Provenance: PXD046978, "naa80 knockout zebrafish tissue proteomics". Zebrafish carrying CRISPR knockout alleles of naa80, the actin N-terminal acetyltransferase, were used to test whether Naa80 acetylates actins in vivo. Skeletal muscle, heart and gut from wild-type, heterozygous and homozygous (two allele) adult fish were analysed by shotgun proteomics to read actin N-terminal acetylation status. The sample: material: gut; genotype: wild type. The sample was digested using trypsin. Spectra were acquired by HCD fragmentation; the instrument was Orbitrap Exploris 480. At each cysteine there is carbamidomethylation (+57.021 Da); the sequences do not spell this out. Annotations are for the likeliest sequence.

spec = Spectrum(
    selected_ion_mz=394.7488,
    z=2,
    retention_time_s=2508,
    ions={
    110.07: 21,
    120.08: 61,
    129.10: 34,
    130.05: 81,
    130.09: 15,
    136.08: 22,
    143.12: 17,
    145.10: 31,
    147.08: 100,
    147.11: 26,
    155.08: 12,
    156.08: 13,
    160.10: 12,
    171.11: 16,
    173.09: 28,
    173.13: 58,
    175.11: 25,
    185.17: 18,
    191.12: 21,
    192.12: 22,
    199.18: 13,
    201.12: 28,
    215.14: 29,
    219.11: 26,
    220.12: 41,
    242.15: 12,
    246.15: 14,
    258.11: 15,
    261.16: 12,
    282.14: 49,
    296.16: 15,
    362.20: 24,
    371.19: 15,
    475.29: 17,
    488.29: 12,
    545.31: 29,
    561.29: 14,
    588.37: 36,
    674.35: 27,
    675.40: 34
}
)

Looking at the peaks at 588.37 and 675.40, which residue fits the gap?
The interval measures 87.03 and matches serine (S), residue mass 87.03.

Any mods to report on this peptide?
No reportable modification.

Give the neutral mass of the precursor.
The neutral mass is 787.483 Da, from (m/z − 1.00728) × 2.

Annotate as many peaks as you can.
y1-H2O at 129.10; y1-NH3 at 130.09; y1 at 147.11; a2 at 173.13; b2 at 201.12; y2 at 261.16; y3 at 362.20; y4 at 475.29; y5 at 588.37; y6 at 675.40

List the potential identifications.
LSLITNK
Match probability: 99%

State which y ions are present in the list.
y1, y2, y3, y4, y5 and y6.

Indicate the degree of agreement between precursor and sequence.
The calculated value is m/z 394.7475, and the resulting error is +3.4 ppm.

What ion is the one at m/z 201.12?
Identity of m/z 201.12: b2 - the first 2 residues (LS), charge 1+.